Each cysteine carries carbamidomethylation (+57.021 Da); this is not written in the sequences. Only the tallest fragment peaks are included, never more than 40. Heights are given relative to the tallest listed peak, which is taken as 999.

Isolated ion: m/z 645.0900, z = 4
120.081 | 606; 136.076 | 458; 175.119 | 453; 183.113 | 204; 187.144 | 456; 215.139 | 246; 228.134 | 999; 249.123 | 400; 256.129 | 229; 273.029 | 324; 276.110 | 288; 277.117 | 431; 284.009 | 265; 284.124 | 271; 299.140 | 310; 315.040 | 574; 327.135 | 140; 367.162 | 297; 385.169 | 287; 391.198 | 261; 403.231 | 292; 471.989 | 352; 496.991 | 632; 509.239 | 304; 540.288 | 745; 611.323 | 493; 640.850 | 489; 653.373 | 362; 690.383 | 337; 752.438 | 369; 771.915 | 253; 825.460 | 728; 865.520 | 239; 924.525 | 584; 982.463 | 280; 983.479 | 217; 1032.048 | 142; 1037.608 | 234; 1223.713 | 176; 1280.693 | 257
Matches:
  TSSVNRLNYYVGGEIVTIAHLDR, 0.90
PTMs: none; Chemical formula: C113H181N33O36; Precursor mass error: -1.5 ppm; Share of listed intensity explained: 37%; Protein match: Coatomer subunit beta' (COPB2, P35606)
Peak labels:
136.076 → imm(Y)
175.119 → y1+
391.198 → int. LNY
403.231 → y3+
540.288 → y4+
611.323 → y5+
640.850 → y12++
690.383 → y13++
771.915 → y14++
825.460 → y7+
924.525 → y8+
1037.608 → y9+
1280.693 → y12+

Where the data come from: Sample species: Homo sapiens. Fragmentation by HCD.